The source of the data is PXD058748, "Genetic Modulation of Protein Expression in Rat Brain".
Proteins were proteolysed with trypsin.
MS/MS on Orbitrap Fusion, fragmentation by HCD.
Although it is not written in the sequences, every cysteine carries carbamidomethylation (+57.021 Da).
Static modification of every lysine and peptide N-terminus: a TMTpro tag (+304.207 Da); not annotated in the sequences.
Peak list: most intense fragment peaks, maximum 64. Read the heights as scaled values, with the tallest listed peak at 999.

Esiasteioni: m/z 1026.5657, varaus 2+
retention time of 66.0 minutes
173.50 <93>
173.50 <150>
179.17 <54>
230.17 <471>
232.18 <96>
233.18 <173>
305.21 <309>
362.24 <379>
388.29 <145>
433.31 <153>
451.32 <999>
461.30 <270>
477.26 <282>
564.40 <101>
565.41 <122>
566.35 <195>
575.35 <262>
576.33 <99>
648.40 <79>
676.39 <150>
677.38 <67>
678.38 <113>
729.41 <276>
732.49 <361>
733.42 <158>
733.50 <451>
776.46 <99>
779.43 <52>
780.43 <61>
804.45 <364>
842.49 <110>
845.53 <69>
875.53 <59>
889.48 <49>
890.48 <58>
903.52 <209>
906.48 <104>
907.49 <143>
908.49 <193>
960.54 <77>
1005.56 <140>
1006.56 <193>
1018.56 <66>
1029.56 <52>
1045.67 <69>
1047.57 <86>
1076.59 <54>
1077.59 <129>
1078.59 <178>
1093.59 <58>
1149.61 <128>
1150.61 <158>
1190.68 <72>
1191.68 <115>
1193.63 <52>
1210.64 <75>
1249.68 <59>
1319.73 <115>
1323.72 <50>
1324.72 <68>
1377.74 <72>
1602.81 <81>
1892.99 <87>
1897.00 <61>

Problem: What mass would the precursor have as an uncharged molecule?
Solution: 2051.117 Da = 2 × (m/z − 1.00728).

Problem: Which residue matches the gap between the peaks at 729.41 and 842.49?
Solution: The distance between the peaks is 113.08, which fits the residue mass of leucine or isoleucine (L/I), 113.08.

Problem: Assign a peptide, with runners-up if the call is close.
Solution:
#1 GVNTGAVGSYIYDK 99%

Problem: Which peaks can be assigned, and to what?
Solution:
451.32: y1 +K
566.35: y2 +D
729.41: y3 +Y
842.49: y4 +I
1005.56: y5 +Y
1149.61: y7 +GS
362.24: b1 +G
461.30: b2 +V
575.35: b3 +N
676.39: b4 +T
733.42: b5 +G
804.45: b6 +A
903.52: b7 +V
960.54: b8 +G
1047.57: b9 +S
1210.64: b10 +Y
1323.72: b11 +I
1029.56: b9-H2O
433.31: a2
648.40: a4
776.46: a6
875.53: a7
305.21: cleaved tag
1150.61: y7 M+1
1324.72: b11 M+1

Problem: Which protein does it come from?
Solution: Cysteine-rich protein 2 (Crip2, P36201), residues 187 to 200 (other genes whose proteins hold it: 1).

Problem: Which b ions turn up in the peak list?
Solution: b1, b2, b3, b4, b5, b6, b7, b8, b9, b10 and b11.

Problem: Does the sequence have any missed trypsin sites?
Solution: Missed sites: 0.

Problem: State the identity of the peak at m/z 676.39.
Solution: m/z 676.39 is labelled b4, which refers to the first 4 residues (GVNT), charge 1+.